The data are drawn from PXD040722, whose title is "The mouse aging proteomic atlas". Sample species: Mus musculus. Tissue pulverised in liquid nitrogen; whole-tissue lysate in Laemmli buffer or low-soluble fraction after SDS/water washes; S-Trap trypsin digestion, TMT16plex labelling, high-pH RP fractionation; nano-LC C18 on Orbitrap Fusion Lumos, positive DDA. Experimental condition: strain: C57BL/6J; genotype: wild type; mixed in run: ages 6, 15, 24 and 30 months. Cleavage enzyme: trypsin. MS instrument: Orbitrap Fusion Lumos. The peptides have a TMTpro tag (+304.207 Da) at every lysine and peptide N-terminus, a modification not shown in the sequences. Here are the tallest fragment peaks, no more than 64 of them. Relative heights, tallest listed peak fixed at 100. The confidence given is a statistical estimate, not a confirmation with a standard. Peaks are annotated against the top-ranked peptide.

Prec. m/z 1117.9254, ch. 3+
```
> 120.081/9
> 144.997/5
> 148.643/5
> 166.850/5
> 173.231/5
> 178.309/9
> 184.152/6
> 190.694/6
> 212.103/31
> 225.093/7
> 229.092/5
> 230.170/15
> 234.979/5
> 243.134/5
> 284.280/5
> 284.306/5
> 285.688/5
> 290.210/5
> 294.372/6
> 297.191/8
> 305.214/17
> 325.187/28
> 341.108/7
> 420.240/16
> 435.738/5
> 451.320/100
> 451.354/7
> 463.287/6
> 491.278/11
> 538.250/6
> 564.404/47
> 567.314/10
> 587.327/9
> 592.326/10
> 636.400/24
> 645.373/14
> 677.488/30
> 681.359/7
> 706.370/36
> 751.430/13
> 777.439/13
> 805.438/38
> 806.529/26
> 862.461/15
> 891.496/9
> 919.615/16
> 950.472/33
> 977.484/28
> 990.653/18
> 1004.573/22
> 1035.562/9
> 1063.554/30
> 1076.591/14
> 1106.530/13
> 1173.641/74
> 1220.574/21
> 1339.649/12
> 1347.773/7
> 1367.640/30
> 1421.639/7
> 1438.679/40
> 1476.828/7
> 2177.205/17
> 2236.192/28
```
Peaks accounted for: y_1 451.32; y_2 564.40; y_3 677.49; y_4 806.53; y_5 919.62; y_6 990.65; y_9 1347.77; y_10 1476.83; b_1 420.24; b_2 491.28; b_3 592.33; b_4 706.37; b_5 805.44; b_6 862.46; b_7 977.48; b_8 1106.53; b_10 1220.57; b_11 1367.64; b_12 1438.68; b_12-NH3 1421.64; a_2 463.29; a_5 777.44; a_11 1339.65; int. PN 212.10; int. NN 229.09; int. LE 243.13; int. PNI 325.19; int. PNILE 567.31; int. PNILEN 681.36; F immonium 120.08; whole tag 305.21
Interpretation: DATNVGDEGGFAPNILENNEALELLK, 0.99
PTMs: only the fixed ones
Molecular formula: C134[13C]14H237N33[15N]4O50
Calculated mass: 3350.7491 Da
Error: +1.6 ppm
Bonds covered: 19 of 25
Protein match: Beta-enolase (Eno3, P21550)
Position in protein: 203-228
Protein's organism: Mus musculus
Residues the ladder does not order: P13-L16, N18-E20